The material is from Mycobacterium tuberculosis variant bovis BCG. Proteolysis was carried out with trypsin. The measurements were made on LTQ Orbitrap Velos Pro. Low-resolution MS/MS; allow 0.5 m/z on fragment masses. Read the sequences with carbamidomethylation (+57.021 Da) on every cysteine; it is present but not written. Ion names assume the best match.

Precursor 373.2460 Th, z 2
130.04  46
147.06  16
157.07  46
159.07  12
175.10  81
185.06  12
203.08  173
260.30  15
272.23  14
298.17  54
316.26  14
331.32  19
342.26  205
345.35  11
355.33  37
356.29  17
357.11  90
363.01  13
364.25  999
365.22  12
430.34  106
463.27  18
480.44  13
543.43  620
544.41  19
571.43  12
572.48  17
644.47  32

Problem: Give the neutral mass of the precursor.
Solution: It comes to 744.477 Da, via (m/z − 1.00728) × 2.

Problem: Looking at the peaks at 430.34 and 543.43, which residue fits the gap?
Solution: The residue matching the gap of 113.09 is leucine or isoleucine (L/I), residue mass 113.08.

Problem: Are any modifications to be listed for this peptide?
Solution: No, there is none to report.

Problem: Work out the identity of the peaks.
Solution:
430.34	y4
543.43	y5 +I
644.47	y6 +T
203.08	b2 +TT
130.04	y1-NH3
298.17	b3-H2O
175.10	a2
364.25	parent-H2O²⁺
544.41	y5 13C

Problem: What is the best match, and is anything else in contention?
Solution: TTIVALK (prob. 99%)

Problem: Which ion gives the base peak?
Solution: Assignment for m/z 364.25: parent-H2O²⁺, i.e. the whole peptide after loss of water.